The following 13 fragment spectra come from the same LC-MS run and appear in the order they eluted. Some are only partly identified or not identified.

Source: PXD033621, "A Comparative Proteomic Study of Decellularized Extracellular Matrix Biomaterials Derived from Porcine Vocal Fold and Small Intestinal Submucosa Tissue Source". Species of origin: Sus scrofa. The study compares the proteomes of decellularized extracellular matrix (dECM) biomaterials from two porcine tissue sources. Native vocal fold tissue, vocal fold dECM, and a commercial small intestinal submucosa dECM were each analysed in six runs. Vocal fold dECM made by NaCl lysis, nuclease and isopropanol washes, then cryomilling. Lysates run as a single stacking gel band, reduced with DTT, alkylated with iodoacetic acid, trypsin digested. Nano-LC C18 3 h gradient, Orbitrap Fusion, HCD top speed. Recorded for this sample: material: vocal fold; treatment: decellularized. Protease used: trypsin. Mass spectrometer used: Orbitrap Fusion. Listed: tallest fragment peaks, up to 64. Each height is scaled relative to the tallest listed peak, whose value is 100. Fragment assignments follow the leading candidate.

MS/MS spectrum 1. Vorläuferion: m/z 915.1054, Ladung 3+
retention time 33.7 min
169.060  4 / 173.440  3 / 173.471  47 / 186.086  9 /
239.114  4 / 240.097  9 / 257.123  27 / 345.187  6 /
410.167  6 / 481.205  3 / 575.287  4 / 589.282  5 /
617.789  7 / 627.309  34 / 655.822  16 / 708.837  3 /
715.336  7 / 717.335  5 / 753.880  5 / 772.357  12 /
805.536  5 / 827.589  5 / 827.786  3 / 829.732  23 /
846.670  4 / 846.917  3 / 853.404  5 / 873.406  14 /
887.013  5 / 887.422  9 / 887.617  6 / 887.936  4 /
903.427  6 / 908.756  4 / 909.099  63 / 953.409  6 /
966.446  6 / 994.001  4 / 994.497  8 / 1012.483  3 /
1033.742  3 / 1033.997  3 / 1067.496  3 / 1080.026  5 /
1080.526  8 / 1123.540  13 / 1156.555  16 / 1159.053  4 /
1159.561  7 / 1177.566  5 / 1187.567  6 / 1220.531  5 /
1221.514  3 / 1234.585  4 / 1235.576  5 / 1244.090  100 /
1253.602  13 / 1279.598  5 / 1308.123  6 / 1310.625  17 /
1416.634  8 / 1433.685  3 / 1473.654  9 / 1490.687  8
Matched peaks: 345.187 y3+ +P(ox)GR, 715.336 y7+, 772.357 y8+ +G, 873.406 y9+ +T, 1156.555 y12+ +P(ox)GL, 1253.602 y13+ +P, 627.309 y13++, 1310.625 y14+ +G, 655.822 y14++, 753.880 y16++ +PV, 994.001 y21++, 1080.026 y23++ +GD, 1123.540 y24++ +S, 1159.053 y25++ +A, 1187.567 y26++ +G, 1244.090 y27++ +P(ox), 829.732 y27+++, 1279.598 y28++ +A, 1308.123 y29++ +G, 186.086 b2+ +QG, 257.123 b3+ +A, 1067.496 b12+, 1433.685 b16+, 717.335 b16++, 1490.687 b17+ +G, 1235.576 y27-NH3++, 169.060 b2-NH3+, 239.114 b3-H2O+, 240.097 b3-NH3+, 410.167 b5-NH3+, 481.205 b6-NH3+, 953.409 b11-NH3+, 1220.531 b14-NH3+, 1416.634 b16-NH3+, 708.837 b16-NH3++, 1473.654 b17-NH3+, 909.099 parent-H2O+++, 994.497 y21++ isotope, 1080.526 y23++ isotope, 1159.561 y25++ isotope
Possible peptides:
1. QGAP(ox)GASGDRGPP(ox)GPVGPP(ox)GLTGPSGEP(ox)GR	70%

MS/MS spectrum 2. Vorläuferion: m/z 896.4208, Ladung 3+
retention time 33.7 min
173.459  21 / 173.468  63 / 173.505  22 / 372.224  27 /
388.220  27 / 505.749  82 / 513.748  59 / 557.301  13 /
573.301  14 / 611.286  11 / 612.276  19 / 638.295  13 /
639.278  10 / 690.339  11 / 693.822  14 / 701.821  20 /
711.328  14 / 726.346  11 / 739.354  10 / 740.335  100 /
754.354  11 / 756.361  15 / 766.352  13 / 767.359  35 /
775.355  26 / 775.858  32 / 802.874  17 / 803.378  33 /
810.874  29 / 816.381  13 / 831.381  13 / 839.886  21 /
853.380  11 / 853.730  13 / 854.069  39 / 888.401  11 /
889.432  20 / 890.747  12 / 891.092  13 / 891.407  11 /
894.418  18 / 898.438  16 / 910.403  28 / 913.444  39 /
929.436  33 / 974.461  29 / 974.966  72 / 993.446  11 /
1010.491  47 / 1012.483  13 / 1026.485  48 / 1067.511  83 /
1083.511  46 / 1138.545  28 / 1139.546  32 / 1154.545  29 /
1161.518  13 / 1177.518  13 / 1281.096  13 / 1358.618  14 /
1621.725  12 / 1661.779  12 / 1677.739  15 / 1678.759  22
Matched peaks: 388.220 y4+, 573.301 y6+ +GQ, 816.381 y9+ +GAD, 929.436 y10+ +P(ox), 1026.485 y11+ +P, 513.748 y11++, 1083.511 y12+ +G, 1154.545 y13+ +A, 1358.618 y15+ +GF, 889.432 y20++, 974.461 y22++ +P(ox)G, 1067.511 y24++ +GE, 853.730 y28+++, 611.286 b7+, 740.335 b8+ +E, 853.380 b9+ +P(ox), 910.403 b10+ +G, 1161.518 b13+ +PPG, 693.822 b16++ +PAG, 767.359 b17++ +F, 802.874 b18++ +A, 1661.779 b19+ +G, 831.381 b19++, 890.747 parent-NH3+++, 612.276 int. PGDRGE
Possible peptides:
1. GAPGDRGEP(ox)GPPGPAGFAGPP(ox)GADGQP(ox)GAK	30%
2. GAPGDRGEP(ox)GPP(ox)GPAGFAGPPGADGQP(ox)GAK	5%
The peaks do not settle the modification site.

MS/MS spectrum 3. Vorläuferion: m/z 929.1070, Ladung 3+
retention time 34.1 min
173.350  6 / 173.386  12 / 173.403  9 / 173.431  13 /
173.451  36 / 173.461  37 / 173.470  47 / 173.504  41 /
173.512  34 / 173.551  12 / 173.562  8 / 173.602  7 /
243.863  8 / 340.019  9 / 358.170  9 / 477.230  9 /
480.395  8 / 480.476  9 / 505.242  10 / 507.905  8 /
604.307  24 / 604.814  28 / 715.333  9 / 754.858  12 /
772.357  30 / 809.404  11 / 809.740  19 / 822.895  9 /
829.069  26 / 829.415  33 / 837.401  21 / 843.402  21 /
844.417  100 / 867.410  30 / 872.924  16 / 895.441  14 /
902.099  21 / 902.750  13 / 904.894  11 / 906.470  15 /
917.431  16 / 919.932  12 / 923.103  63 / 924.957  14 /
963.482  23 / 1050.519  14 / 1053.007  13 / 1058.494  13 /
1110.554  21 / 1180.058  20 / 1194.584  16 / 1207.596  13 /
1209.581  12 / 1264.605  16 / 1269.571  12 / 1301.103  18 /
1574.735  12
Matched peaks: 505.242 y5+, 715.333 y7+ +PP(ox), 358.170 y7++, 772.357 y8+ +G, 843.402 y9+ +A, 1110.554 y12+ +PGL, 1207.596 y13+ +P, 604.307 y13++, 1264.605 y14+ +G, 754.858 y16++ +PM(ox), 1180.058 y25++, 867.410 y28+++ +PSG, 477.230 b10++, 1050.519 y22-H2O++, 923.103 parent-H2O+++, 604.814 y13++ isotope
Possible peptides:
1. QGPSGPSGERGPP(ox)GPM(ox)GPPGLAGPP(ox)GESGR	15%
2. QGPSGPSGERGPP(ox)GP(ox)MGPPGLAGPP(ox)GESGR	10%
The peaks do not settle the modification site.

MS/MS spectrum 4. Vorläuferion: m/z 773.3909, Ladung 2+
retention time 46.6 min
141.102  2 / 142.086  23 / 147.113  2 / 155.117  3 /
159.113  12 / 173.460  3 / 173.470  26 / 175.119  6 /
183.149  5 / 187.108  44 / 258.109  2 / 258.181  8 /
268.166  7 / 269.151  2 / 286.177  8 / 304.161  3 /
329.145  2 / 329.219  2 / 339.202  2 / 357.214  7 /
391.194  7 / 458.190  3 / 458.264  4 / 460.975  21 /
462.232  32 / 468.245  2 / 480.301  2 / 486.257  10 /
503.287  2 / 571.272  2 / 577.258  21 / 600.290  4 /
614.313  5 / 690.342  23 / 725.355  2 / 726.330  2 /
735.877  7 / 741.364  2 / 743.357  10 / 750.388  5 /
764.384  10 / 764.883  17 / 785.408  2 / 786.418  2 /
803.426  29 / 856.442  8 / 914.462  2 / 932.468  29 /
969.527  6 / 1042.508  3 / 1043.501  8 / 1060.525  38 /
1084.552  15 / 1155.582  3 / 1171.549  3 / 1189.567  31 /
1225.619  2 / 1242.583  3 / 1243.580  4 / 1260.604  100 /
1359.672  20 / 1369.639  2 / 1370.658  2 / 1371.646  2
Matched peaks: 175.119 y1+ +R, 304.161 y2+ +E, 391.194 y3+ +S, 462.232 y4+ +A, 577.258 y5+ +D, 690.342 y6+ +L, 803.426 y7+ +L, 932.468 y8+ +E, 1060.525 y9+ +Q, 1189.567 y10+ +E, 1260.604 y11+ +A, 1359.672 y12+ +V, 286.177 b2+ +K(cm)V, 357.214 b3+ +A, 486.257 b4+ +E, 614.313 b5+ +Q, 743.357 b6+ +E, 856.442 b7+ +L, 969.527 b8+ +L, 1084.552 b9+ +D, 1155.582 b10+ +A, 785.408 y7-H2O+, 914.462 y8-H2O+, 1042.508 y9-H2O+, 1043.501 y9-NH3+, 1171.549 y10-H2O+, 1242.583 y11-H2O+, 1243.580 y11-NH3+, 268.166 b2-H2O+, 269.151 b2-NH3+, 339.202 b3-H2O+, 468.245 b4-H2O+, 726.330 b6-NH3+, 159.113 a1+, 258.181 a2+, 329.219 a3+, 458.264 a4+, 764.384 parent-H2O++, 764.883 parent-NH3++, 258.109 int. EQ, 329.145 int. AEQ, 458.190 int. AEQE
Possible peptides:
1. K(cm)VAEQELLDASER	75%

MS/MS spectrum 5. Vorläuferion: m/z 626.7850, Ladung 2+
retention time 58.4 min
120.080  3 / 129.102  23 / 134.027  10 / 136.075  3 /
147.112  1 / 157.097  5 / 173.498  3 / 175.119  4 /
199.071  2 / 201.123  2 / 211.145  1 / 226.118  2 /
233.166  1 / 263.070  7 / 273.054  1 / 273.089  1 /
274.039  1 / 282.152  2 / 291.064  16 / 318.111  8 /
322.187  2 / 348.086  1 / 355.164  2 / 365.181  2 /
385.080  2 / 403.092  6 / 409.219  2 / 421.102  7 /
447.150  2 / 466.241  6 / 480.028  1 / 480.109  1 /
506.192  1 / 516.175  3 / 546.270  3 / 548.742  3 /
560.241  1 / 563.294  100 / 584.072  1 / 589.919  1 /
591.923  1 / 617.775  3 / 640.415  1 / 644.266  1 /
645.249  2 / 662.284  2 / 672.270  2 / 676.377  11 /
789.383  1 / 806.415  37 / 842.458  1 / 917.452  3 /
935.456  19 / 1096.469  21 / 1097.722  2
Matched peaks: -
Possible peptides: unknown

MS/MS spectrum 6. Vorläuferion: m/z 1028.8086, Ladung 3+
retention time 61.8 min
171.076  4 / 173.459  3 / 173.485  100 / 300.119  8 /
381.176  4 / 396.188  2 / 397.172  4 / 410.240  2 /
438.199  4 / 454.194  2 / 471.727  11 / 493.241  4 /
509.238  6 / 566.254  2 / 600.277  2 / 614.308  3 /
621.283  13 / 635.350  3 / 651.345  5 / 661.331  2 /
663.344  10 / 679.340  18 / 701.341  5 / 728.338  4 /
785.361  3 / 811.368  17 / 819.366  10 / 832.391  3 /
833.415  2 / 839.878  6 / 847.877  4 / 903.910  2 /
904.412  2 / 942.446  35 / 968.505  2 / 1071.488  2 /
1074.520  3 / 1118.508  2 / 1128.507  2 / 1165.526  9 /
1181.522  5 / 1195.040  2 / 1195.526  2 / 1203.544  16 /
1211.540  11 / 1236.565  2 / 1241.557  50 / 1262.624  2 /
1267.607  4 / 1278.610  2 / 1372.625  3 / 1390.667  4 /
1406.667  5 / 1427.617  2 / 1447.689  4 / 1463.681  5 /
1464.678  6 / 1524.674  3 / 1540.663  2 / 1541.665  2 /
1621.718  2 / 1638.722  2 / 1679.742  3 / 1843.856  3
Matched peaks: 614.308 y6+, 701.341 y7+ +S, 942.446 y10+ +P(ox)GA, 471.727 y10++, 1071.488 y11+ +E, 1128.507 y12+ +G, 1241.557 y13+ +P(ox), 621.283 y13++, 1427.617 y15+ +GE, 1524.674 y16+ +P, 1621.718 y17+ +P, 811.368 y17++, 839.878 y18++ +G, 903.910 y19++ +Q, 1118.508 y23++, 1203.544 y25++ +P(ox)G, 1372.625 y29++, 679.340 b8+, 1074.520 b12+, 1278.610 b14+ +GF, 1406.667 b15+ +Q, 1463.681 b16+ +G, 1843.856 b20+, 661.331 b8-H2O+, 651.345 a8+, 171.076 int. P(ox)G, 300.119 int. GEP(ox), 381.176 int. P(ox)GPP(ox), 396.188 int. P(ox)GPQ, 397.172 int. PGEP(ox), 438.199 int. P(ox)GPP(ox)G, 454.194 int. PGEP(ox)G, 509.238 int. P(ox)GPP(ox)GA, 600.277 int. P(ox)GPQGF, 904.412 y19++ isotope, 1464.678 b16+ isotope
Possible peptides:
1. GLP(ox)GPP(ox)GAP(ox)GPQGFQGPPGEP(ox)GEP(ox)GASGPMGPR	35%

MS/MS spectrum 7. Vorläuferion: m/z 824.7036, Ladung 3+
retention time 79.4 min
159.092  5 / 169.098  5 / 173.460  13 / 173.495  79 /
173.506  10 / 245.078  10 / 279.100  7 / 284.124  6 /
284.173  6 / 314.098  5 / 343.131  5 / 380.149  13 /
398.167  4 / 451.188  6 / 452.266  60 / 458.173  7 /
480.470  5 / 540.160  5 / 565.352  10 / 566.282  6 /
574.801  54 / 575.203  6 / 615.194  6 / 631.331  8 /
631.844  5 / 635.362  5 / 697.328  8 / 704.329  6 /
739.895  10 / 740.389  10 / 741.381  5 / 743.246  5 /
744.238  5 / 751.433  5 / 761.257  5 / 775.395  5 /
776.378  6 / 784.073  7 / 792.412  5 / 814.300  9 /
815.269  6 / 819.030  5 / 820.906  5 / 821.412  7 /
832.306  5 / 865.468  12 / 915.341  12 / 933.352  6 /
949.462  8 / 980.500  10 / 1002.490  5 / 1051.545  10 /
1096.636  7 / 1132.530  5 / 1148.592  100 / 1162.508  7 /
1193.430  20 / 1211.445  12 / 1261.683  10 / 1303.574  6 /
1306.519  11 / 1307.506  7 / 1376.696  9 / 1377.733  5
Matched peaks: 284.173 y2+ +HK, 452.266 y4+ +PA, 565.352 y5+ +L, 751.433 y6+ +W, 865.468 y7+ +N, 980.500 y8+ +D, 1051.545 y9+ +A, 1148.592 y10+ +P, 574.801 y10++, 1261.683 y11+ +L, 631.331 y11++, 1376.696 y12+ +D, 820.906 y14++ +TY, 949.462 y17++ +GEA, 575.203 b5+, 761.257 b7+ +GE, 832.306 b8+ +A, 933.352 b9+ +T, 1211.445 b11+ +YD, 566.282 y10-NH3++, 314.098 b3-NH3+, 615.194 b6-NH3+, 743.246 b7-H2O+, 744.238 b7-NH3+, 814.300 b8-H2O+, 815.269 b8-NH3+, 915.341 b9-H2O+, 1193.430 b11-H2O+, 1306.519 b12-H2O+, 1307.506 b12-NH3+, 819.030 parent-NH3+++, 169.098 int. PA, 245.078 int. DE, 279.100 int. YD, 284.124 int. PAD, 380.149 int. TYD, 398.167 int. PADN, 451.188 int. ATYD, 159.092 imm(W), 821.412 y14++ isotope
Possible peptides:
1. QSDEN(deam)GEATYDLPADNWLPAHK	99%

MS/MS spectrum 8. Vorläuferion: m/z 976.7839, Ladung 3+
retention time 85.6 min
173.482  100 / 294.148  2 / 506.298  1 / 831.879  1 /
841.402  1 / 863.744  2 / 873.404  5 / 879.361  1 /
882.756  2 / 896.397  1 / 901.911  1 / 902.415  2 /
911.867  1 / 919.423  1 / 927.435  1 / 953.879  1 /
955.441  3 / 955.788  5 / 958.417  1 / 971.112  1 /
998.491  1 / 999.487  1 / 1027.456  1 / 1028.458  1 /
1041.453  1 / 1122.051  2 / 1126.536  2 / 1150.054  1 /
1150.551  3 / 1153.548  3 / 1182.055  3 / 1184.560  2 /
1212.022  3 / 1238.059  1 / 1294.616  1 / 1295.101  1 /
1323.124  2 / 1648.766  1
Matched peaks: 294.148 y2+ +M(ox)K, 506.298 y4+ +IV, 1648.766 y14+, 873.404 y15++ +P, 901.911 y16++ +G, 1153.548 y21++, 1182.055 y22++ +G, 1294.616 y24++ +PQ, 1323.124 y25++ +G, 1027.456 b11+, 1126.536 b12+ +V, 831.879 b18++, 896.397 b19++ +E, 1212.022 b24++, 841.402 y15-CH4SO++, 1150.054 y22-CH4SO++, 971.112 parent-NH3+++, 902.415 y16++ isotope, 1028.458 b11+ isotope, 1150.551 y22-CH4SO++ isotope
Possible peptides:
1. GPEGPQGPP(ox)GHVGPP(ox)GPDEC(cm)EILDIVM(ox)K	35%

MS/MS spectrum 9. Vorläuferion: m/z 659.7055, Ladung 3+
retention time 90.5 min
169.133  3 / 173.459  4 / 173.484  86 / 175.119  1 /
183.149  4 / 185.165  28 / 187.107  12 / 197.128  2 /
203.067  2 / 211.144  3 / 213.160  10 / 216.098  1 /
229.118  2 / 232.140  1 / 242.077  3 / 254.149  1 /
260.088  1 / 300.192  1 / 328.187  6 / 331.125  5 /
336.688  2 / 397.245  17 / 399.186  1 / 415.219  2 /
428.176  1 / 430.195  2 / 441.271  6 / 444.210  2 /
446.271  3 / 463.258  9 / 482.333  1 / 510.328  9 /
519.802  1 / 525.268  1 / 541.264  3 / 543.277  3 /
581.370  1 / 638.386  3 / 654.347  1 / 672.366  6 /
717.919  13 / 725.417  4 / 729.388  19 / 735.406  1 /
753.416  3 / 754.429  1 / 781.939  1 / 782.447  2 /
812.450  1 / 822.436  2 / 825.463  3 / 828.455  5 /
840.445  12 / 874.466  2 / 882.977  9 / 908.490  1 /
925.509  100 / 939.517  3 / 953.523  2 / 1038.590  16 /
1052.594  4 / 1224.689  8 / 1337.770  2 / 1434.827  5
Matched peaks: 175.119 y1+ +R, 232.140 y2+ +G, 446.271 y4+ +TL, 672.366 y6+ +PE, 336.688 y6++, 729.388 y7+ +G, 828.455 y8+ +V, 925.509 y9+ +P, 463.258 y9++, 1038.590 y10+ +I, 519.802 y10++, 1224.689 y11+ +K(cm), 1337.770 y12+ +I, 1434.827 y13+ +P, 717.919 y13++, 825.463 y16++ +SGA, 882.977 y17++ +D, 213.160 b2+ +VL, 328.187 b3+ +D, 415.219 b4+ +S, 543.277 b6+ +GA, 753.416 b8+ +PI, 939.517 b9+ +K(cm), 1052.594 b10+ +I, 908.490 y9-NH3+, 874.466 y17-NH3++, 525.268 b6-H2O+, 735.406 b8-H2O+, 185.165 a2+, 300.192 a3+, 725.417 a8+, 169.133 int. PV-CO, 183.149 int. PI-CO, 197.128 int. PV, 203.067 int. DS, 211.144 int. PI, 216.098 int. SGA, 229.118 int. LD, 242.077 int. DSG-H2O, 254.149 int. PVG, 260.088 int. DSG, 331.125 int. DSGA, 397.245 int. PIK(cm), 510.328 int. PIK(cm)I
Possible peptides:
1. VLDSGAPIK(cm)IPVGPETLGR	75%

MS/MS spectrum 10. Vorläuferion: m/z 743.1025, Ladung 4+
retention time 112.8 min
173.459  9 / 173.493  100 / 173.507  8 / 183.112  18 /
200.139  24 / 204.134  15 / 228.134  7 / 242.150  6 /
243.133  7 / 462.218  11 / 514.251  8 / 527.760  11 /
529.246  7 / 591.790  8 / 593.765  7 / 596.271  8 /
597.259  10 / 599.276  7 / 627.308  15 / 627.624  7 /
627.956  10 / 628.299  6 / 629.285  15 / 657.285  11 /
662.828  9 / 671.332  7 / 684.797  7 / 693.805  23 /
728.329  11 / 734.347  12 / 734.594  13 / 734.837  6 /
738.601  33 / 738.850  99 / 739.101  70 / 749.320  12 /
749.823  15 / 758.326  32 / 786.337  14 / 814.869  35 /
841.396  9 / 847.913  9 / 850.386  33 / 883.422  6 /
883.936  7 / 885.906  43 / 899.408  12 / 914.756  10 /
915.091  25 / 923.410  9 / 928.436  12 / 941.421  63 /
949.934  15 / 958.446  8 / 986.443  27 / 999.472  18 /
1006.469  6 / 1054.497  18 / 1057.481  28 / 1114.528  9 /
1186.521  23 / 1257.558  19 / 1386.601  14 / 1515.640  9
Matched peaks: -
Possible peptides: unassigned

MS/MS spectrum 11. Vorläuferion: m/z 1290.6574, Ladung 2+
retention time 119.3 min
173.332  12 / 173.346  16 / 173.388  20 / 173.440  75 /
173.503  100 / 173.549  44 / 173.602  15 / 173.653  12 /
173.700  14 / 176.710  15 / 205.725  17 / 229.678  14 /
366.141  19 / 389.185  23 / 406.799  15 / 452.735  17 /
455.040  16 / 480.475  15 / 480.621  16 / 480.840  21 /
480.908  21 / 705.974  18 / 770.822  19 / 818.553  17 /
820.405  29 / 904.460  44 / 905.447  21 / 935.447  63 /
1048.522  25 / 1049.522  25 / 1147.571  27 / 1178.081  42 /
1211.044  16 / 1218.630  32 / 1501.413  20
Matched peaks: 820.405 y8+, 935.447 y9+ +N(deam), 1048.522 y10+ +I, 1147.571 y11+ +V, 1218.630 y12+ +A, 1049.522 y10+ isotope
Possible peptides:
1. LLPQYLDQDLYAVIN(deam)GGVEETTK	60%

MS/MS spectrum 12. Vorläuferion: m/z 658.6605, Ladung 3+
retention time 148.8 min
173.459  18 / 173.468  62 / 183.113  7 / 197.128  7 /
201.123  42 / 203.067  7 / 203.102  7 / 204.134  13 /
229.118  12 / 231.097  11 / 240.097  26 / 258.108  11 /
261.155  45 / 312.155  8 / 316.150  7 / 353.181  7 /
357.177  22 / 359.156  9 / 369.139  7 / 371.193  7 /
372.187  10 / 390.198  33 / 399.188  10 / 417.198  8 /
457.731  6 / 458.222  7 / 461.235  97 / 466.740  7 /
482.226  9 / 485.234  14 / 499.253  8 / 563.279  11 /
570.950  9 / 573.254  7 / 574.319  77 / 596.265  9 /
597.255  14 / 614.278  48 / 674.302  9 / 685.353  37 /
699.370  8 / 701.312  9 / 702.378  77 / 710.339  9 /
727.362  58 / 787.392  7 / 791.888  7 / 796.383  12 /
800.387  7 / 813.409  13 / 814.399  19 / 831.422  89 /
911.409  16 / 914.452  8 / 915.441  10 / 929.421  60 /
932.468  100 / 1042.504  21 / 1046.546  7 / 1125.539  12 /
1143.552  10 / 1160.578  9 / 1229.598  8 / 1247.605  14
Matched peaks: 204.134 y2+ +GK, 261.155 y3+ +G, 390.198 y4+ +E, 461.235 y5+ +A, 574.319 y6+ +I, 702.378 y7+ +Q, 831.422 y8+ +E, 932.468 y9+ +T, 466.740 y9++, 1160.578 y11+ +DL, 1247.605 y12+ +S, 229.118 b2+ +N(deam)L, 357.177 b3+ +Q, 485.234 b4+ +Q, 614.278 b5+ +E, 727.362 b6+ +I, 814.399 b7+ +S, 929.421 b8+ +D, 1042.504 b9+ +L, 1143.552 b10+ +T, 372.187 y4-H2O+, 685.353 y7-NH3+, 813.409 y8-H2O+, 914.452 y9-H2O+, 915.441 y9-NH3+, 457.731 y9-H2O++, 458.222 y9-NH3++, 1229.598 y12-H2O+, 596.265 b5-H2O+, 597.255 b5-NH3+, 710.339 b6-NH3+, 796.383 b7-H2O+, 911.409 b8-H2O+, 1125.539 b10-H2O+, 201.123 a2+, 699.370 a6+, 203.067 int. SD, 203.102 int. TE-CO, 231.097 int. TE, 240.097 int. QE-H2O, 258.108 int. QE, 316.150 int. ISD, 353.181 int. QEI-H2O, 359.156 int. TEQ, 371.193 int. QEI, 417.198 int. SDLT, 499.253 int. LQQE
Possible peptides:
1. N(deam)LQQEISDLTEQIAEGGK	99%

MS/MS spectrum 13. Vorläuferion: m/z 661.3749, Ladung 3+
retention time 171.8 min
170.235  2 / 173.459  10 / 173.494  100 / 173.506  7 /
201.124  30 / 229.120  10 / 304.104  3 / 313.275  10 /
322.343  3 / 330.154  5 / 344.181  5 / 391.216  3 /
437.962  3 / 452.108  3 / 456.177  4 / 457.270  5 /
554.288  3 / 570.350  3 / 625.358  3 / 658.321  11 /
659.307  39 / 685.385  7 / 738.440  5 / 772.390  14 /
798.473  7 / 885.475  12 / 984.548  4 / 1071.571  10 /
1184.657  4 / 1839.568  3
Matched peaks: 659.307 y6+, 330.154 y6++, 772.390 y7+ +L, 885.475 y8+ +L, 984.548 y9+ +V, 1071.571 y10+ +S, 1184.657 y11+ +I, 229.120 b2+ +DI, 685.385 b6+, 798.473 b7+ +L, 554.288 b5-H2O+, 201.124 a2+, 456.177 int. PNEN(deam), 457.270 int. IITE
Possible peptides:
1. DIITEILISVLLPNEN(deam)GK	65%
2. DIITEILISVLLPN(deam)ENGK	20%
The peaks do not settle the modification site.
Protein's organism: Sus scrofa